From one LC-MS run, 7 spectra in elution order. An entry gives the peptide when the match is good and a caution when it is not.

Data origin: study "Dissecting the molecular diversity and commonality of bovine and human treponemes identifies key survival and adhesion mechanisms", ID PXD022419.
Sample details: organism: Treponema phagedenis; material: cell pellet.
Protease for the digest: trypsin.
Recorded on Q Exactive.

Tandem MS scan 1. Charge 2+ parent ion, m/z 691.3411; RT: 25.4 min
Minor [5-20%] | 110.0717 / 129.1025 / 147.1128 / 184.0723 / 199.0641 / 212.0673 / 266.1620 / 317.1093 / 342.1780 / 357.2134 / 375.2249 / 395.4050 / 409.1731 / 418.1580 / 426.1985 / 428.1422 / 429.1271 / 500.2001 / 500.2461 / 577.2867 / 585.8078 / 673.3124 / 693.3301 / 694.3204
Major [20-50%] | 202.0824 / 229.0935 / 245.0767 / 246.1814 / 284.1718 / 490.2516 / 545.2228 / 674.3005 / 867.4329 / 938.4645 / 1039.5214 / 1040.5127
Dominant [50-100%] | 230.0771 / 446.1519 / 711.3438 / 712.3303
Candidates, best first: {"NN[+0.9840]ITAGVPNSEHK": "speculative", "N[+0.9840]NITAGVPNSEHK": "speculative"}
Localization is not certain.
Ions assigned (top candidate): 711.3438 y6, 230.0771 b2, 867.4329 y8, 938.4645 y9, 202.0824 a2, 1039.5214 y10, 284.1718 y2, 147.1128 y1, 110.0717 H immonium, 129.1025 y1-H2O, 694.3204 y6-NH3, 500.2461 y4, 693.3301 y6-H2O, 212.0673 b2-H2O, 426.1985 b4-H2O, 266.1620 y2-H2O

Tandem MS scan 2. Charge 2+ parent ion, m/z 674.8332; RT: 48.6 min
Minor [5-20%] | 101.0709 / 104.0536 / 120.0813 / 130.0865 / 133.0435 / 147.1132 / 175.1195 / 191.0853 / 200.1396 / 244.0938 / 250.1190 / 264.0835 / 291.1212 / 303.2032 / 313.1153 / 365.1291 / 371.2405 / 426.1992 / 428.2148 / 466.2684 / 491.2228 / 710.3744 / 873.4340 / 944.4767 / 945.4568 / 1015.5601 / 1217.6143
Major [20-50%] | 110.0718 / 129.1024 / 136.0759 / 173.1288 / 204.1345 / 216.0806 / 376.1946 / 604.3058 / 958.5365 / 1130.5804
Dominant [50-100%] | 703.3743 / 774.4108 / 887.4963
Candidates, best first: {"MSN[+0.9840]GALAVIDNSR": "good"}
Ions assigned: 774.4108 y7, 887.4963 y8, 703.3743 y6, 604.3058 y5, 1130.5804 y11, 376.1946 y3, 958.5365 y9, 104.0536 M immonium, 1015.5601 y10, 1217.6143 y12, 491.2228 y4, 175.1195 y1, 244.0938 N[+0.9840]GA internal, 191.0853 a2

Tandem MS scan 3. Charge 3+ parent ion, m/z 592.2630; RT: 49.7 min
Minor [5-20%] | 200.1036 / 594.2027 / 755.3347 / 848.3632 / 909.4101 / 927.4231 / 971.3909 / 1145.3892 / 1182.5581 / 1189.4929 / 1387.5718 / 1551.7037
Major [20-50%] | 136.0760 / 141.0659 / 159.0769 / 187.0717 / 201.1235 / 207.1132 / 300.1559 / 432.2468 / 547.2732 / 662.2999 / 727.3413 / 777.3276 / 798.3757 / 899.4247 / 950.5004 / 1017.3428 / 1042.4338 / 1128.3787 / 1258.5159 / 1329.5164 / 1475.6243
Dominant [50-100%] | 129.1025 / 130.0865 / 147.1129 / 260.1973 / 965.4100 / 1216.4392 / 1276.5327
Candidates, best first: no confident match

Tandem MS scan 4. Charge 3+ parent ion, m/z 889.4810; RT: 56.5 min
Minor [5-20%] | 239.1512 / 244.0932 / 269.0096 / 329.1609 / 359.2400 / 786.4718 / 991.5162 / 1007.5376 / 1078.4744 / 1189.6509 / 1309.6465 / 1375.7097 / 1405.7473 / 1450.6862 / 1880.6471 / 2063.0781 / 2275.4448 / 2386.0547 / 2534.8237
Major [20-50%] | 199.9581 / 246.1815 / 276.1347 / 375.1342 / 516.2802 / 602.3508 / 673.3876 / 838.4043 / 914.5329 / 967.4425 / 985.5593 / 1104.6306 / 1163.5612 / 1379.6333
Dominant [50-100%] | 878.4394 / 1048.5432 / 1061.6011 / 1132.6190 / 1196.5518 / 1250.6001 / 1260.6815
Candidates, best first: {"KQFGRPISAFQN[+0.9840]TQFQLANLEVK as its M+1 isotope": "tentative", "KQFGRPISAFQNTQFQLANLEVK as its M+2 isotope": "speculative"}
Either deamidation, or the instrument picked a heavier isotope.
Ions assigned (top candidate): 1061.6011 y9, 1132.6190 b10, 1260.6815 b11, 673.3876 y6, 985.5593 b9, 516.2802 PISAF internal, 246.1815 y2, 1104.6306 a10, 602.3508 y5, 1189.6509 y10, 239.1512 b2-H2O, 786.4718 y7, 1405.7473 y12, 1375.7097 b12

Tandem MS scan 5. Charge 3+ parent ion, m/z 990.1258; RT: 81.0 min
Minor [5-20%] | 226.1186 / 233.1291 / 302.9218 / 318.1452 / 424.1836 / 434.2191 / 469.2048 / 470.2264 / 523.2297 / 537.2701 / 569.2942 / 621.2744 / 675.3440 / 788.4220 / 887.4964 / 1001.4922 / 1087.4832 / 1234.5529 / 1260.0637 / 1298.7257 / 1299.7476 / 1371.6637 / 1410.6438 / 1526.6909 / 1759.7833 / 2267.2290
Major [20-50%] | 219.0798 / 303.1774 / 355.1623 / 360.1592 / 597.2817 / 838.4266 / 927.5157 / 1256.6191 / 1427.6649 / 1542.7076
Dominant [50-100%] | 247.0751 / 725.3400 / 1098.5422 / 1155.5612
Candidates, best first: {"DMLFNP[+15.9949]QESLSFNGNTGPYLQYMGAR as its M+2 isotope": "fair", "DM[+15.9949]LFNPQESLSFN[+0.9840]GNTGPYLQYMGAR as its M+1 isotope": "speculative", "DM[+15.9949]LFNPQESLSFNGNTGPYLQYMGAR as its M+2 isotope": "speculative"}
Ions assigned (top candidate): 1098.5422 y9, 1155.5612 y10, 725.3400 y6, 247.0751 b2, 838.4266 y7, 597.2817 y5, 360.1592 b3, 219.0798 a2, 1427.6649 y13, 1256.6191 y11, 303.1774 y3, 434.2191 y4, 621.2744 b5, 1001.4922 y8, 318.1452 GPY internal, 1410.6438 y13-NH3

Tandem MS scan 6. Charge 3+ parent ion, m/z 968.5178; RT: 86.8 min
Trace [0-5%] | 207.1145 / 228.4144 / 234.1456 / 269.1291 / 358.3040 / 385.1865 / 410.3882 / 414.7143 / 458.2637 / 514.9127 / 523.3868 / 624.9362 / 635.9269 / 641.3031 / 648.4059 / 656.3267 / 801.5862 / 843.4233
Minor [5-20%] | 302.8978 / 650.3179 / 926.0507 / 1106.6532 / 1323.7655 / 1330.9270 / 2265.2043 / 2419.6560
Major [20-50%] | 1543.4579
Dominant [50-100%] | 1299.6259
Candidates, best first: {"IGSSLPVILGVSFAYVPTMQSVASTYSK as its M+1 isotope": "tentative"}
Ions assigned: 1299.6259 y12, 650.3179 y12++, 1323.7655 b14-H2O, 458.2637 b5, 656.3267 y6, 234.1456 y2

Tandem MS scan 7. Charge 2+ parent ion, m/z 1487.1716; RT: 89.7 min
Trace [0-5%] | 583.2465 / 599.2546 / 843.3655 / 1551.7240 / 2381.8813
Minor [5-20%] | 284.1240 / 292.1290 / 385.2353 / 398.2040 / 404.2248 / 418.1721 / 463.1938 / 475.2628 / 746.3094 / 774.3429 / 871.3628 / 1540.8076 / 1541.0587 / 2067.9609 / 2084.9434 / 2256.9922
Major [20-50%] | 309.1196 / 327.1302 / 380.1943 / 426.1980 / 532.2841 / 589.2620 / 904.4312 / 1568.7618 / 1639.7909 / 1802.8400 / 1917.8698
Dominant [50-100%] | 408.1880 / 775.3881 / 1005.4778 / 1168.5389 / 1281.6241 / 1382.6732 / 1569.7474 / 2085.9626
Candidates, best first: {"AN[-17.0265]GTVYQGNPADYAWTLYTEGWGAGATR": "fair"}
Ions assigned: 2085.9626 y19, 1168.5389 y11, 1382.6732 y13, 1005.4778 y10, 775.3881 y8, 408.1880 b5-H2O, 1281.6241 y12, 426.1980 b5, 1639.7909 y15, 309.1196 b4-H2O, 532.2841 y6, 1802.8400 y16, 1568.7618 y14, 327.1302 b4, 1917.8698 y17, 904.4312 y9, 589.2620 b6, 284.1240 PAD internal, 404.2248 y4, 292.1290 YQ internal, 463.1938 YQGN internal, 398.2040 a5, 774.3429 b8, 871.3628 b9-NH3, 2067.9609 y19-H2O, 475.2628 y5, 1551.7240 y14-NH3